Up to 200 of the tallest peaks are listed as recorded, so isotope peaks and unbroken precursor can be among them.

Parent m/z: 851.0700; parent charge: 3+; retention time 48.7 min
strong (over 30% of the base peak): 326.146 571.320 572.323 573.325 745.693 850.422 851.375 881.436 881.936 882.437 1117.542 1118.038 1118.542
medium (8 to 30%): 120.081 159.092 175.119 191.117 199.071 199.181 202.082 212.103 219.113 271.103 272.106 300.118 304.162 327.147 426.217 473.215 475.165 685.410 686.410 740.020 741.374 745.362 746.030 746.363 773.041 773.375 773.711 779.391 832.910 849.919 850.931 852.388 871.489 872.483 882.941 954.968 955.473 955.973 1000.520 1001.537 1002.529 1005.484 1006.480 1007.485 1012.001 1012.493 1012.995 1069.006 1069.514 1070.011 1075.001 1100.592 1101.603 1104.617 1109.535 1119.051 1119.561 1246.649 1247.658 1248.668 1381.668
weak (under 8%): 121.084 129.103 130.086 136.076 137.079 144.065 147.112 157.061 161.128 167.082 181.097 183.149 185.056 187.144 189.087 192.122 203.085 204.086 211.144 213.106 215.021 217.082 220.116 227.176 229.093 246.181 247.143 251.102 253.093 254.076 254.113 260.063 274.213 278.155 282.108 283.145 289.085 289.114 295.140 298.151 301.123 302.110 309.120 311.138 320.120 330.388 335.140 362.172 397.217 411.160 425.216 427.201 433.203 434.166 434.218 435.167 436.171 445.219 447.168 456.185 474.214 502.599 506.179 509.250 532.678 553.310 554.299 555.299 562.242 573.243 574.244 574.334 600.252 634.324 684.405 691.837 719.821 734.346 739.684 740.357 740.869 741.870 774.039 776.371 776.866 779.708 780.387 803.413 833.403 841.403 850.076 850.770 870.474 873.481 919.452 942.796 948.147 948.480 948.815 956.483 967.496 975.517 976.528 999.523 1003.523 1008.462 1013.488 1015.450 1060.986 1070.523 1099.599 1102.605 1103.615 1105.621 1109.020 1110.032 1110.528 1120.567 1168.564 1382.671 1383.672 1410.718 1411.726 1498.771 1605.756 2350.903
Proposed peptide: DTTPNNFPLLYEEALRDEEER 0.99
Calculated mass: 2550.1874 Da; Error: +0.3 ppm; Explained intensity: 41%; Protein: Melanoma-associated antigen B4 (MAGEB4, O15481); Residues: 294-314; Species: Homo sapiens; Measured neutral mass: 2550.188 Da; Residues the ladder does not order: D1-T2, Y11-E13, L15-D17
Assignments:
| m/z | ion |
|---|---|
| 175.119 | y1 |
| 304.162 | y2 |
| 433.203 | y3 |
| 562.242 | y4 |
| 509.250 | y8^2 |
| 719.821 | y11^2 |
| 776.371 | y12^2 |
| 832.910 | y13^2 |
| 881.436 | y14^2 |
| 954.968 | y15^2 |
| 1012.001 | y16^2 |
| 1069.006 | y17^2 |
| 1117.542 | y18^2 |
| 745.362 | y18^3 |
| 217.082 | b2 |
| 1605.756 | b14 |
| 1109.020 | y18-17^2 |
| 199.071 | b2-18 |
| 300.118 | b3-18 |
| 189.087 | a2 |
| 326.146 | int PNN |
| 473.215 | int PNNF |
| 120.081 | imm F |
| 136.076 | imm Y |
| 121.084 | imm F iso1 |
| 301.123 | b3-18 iso1 |
| 327.147 | int PNN iso1 |
| 745.693 | y18^3 iso1 |
| 746.030 | y18^3 iso2 |
| 746.363 | y18^3 iso3 |
| 881.936 | y14^2 iso1 |
| 882.437 | y14^2 iso2 |
| 882.941 | y14^2 iso3 |
| 955.473 | y15^2 iso1 |
| 955.973 | y15^2 iso2 |
| 956.483 | y15^2 iso3 |
| 1069.514 | y17^2 iso1 |
| 1070.011 | y17^2 iso2 |
| 1118.038 | y18^2 iso1 |
| 1118.542 | y18^2 iso2 |
| 1119.051 | y18^2 iso3 |

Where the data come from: This one is from Homo sapiens. Fragmentation was carried out by HCD.